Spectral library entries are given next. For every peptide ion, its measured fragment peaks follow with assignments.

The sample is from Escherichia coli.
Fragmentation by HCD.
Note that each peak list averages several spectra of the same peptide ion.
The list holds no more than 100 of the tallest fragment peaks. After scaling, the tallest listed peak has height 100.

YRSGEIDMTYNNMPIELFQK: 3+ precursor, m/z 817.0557
1547.653/7
1444.609/12 b12+
1434.768/11
1330.568/12 b11+
1233.622/6 y10+
1216.509/11
1206.616/100
1191.636/18
1188.524/8
1176.675/11
1119.587/8 y9+
1109.562/7
1092.566/73
1075.626/21
1053.462/24 b9+
1035.631/10
1035.454/20 b9-H2O+
1025.470/11 a9+
1009.449/6
1005.543/15 y8+
978.526/14
965.503/6
952.419/25 b8+
948.019/9
945.499/27
922.545/6
914.533/7
907.485/15
905.519/24
874.502/98 y7+
858.468/17
834.480/11
821.377/57 b7+
808.962/28
808.430/10
795.970/15
777.449/8 y6+
745.381/21
744.422/6
728.397/7 int. PIELFQ
724.359/9
722.811/7 b12++
721.398/13
714.296/8 b12-NH3++
706.351/9 b6+
695.422/8
665.300/6
664.366/25 y5+
650.362/6
644.334/17
631.341/7
603.813/10
600.339/8 int. PIELF
593.267/14 b5+
535.323/22 y4+
453.270/20 int. PIEL
443.250/8
437.754/17 y7++
432.256/10
429.235/12
429.173/13
425.240/10
422.239/23 y3+
412.146/7
392.156/9 int. YNN
384.151/13
375.130/8
358.136/6
340.186/20 int. PIE
330.165/30
330.111/8
312.155/17
302.567/17
278.113/11
276.134/6
275.172/11 y2+
265.118/6
258.145/14 y2-NH3+
257.161/8 y2-H2O+
237.124/8
229.118/15
228.135/7
217.137/6
215.139/11
212.103/6
212.067/6
211.144/14
201.123/11
199.108/6
183.149/20
175.119/26
171.113/11
159.092/7
147.113/15 y1+
136.076/70 immonium Y
130.087/8 y1-NH3+
129.102/17 y1-H2O+
120.081/15 immonium F
110.072/7
104.053/20 immonium M
Posterior probability: 0.99

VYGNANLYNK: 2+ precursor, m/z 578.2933
1056.508/11 y9+
1039.484/2 y9-NH3+
893.447/44 y8+
876.422/6 y8-NH3+
840.384/2
836.422/6 y7+
740.466/1
722.383/6 y6+
651.343/6 y5+
634.310/1
616.271/4
605.305/1
599.246/2
588.276/3
571.250/4
537.302/6 y4+
528.757/1 y9++
470.235/3
453.209/3
442.242/2
424.218/14 y3+
408.186/1
407.190/2 y3-NH3+
389.182/2
376.189/21
360.195/6
357.151/2 int. GNAN
356.070/3
355.070/2
340.123/1
335.135/2 int. YGN
320.159/3 b3+
299.171/1 int. ANL
278.113/1 int. YN
263.139/13 b2+
261.155/12 y2+
244.129/2 y2-NH3+
243.107/1 int. GNA
235.144/72 a2+
228.134/2 int. NL
226.118/5
221.091/3 int. YG
219.079/2
211.144/6
200.139/2 int. NL-CO
193.097/1 int. YG-CO
186.124/1
183.149/2
175.119/3
172.072/2 int. GN
158.092/1
147.113/8 y1+
138.055/1
136.076/100 immonium Y
130.086/3 y1-NH3+
129.102/14 y1-H2O+
110.071/2
102.055/1
101.071/2
99.273/2
97.222/3
87.056/2 immonium N
86.097/10 immonium L/I
84.081/6 immonium K-NH3
84.045/2
Posterior probability: 0.99